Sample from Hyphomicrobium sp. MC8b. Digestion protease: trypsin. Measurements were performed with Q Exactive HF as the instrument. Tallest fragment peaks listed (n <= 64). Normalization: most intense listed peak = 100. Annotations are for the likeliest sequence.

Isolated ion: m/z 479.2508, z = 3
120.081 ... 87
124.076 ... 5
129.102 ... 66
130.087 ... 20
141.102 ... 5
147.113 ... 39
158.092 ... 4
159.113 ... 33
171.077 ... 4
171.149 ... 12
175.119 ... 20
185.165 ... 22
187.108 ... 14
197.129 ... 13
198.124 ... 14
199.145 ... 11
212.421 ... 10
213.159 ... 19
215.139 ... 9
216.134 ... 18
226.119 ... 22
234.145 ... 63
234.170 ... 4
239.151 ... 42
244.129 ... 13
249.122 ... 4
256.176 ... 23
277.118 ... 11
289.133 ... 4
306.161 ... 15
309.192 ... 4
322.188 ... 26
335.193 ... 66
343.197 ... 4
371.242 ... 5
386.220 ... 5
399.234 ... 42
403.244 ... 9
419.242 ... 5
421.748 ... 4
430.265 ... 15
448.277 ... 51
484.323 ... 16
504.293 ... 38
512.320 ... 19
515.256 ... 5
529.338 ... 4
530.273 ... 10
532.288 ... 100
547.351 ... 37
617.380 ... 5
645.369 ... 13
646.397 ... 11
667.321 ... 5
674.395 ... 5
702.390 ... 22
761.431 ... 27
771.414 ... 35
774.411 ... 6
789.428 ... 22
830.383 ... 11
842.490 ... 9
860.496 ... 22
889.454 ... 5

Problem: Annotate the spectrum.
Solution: 175.119 -> y1 | 306.161 -> y2 | 419.242 -> y3 | 399.234 -> b3 | 512.320 -> b4 | 774.411 -> b6 | 889.454 -> b7 | 158.092 -> y1-NH3 | 289.133 -> y2-NH3 | 530.273 -> y4-NH3 | 371.242 -> a3 | 484.323 -> a4 | 120.081 -> imm. F

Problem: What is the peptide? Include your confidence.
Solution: RLELFDDQIMR
Confidence in the match: 0.99
Competing matches: none found

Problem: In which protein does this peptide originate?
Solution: Apolipoprotein A1/A4/E domain-containing protein (SAMN04488557_3734, A0A1I7NVF7, Hyphomicrobium facile), residues 449 to 459.

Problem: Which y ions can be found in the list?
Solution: y1, y2 and y3.